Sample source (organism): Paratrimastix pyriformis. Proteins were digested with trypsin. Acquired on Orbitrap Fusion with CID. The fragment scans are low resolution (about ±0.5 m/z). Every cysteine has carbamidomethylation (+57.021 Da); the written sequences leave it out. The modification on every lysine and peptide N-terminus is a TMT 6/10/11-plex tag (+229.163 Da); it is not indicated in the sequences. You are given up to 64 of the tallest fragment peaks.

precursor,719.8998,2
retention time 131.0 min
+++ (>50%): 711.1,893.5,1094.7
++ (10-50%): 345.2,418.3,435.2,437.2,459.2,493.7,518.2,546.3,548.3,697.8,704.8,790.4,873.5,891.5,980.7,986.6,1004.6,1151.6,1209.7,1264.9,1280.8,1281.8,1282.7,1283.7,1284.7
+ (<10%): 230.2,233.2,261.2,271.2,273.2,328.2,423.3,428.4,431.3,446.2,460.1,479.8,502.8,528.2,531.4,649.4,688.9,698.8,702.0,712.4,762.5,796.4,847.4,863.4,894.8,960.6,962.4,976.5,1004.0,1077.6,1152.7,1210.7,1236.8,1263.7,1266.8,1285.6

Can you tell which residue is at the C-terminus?
Arginine, R.

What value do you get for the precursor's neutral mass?
The m/z less the proton mass (1.00728), all multiplied by 2, is 1437.785 Da.

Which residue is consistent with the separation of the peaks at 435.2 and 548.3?
A residue mass of 113.1, that of leucine or isoleucine (L/I), matches the observed gap of 113.1.

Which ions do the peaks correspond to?
- 435.2: y3
- 548.3: y4
- 649.4: y5
- 796.4: y6
- 893.5: y7
- 980.7: y8
- 1094.7: y9
- 345.2: b1
- 459.2: b2
- 546.3: b3
- 790.4: b5
- 891.5: b6
- 1004.6: b7
- 1151.6: b8
- 271.2: y2-NH3
- 418.3: y3-NH3
- 531.4: y4-NH3
- 1077.6: y9-NH3
- 528.2: b3-H2O
- 873.5: b6-H2O
- 986.6: b7-H2O
- 431.3: a2
- 518.2: a3
- 762.5: a5
- 976.5: a7
- 1236.8: a9
- 711.1: prec-H2O++
- 460.1: b2 isotope
- 1152.7: b8 isotope

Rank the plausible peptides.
{"DNSPFTIFLR": "99%"}

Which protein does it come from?
V-type proton ATPase subunit H (PAPYR_4911, A0ABQ8UIR4), residues 115 to 124.

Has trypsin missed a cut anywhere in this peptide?
No missed sites.

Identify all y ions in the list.
y3, y4, y5, y6, y7, y8 and y9.

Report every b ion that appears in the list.
b1, b2, b3, b5, b6, b7 and b8.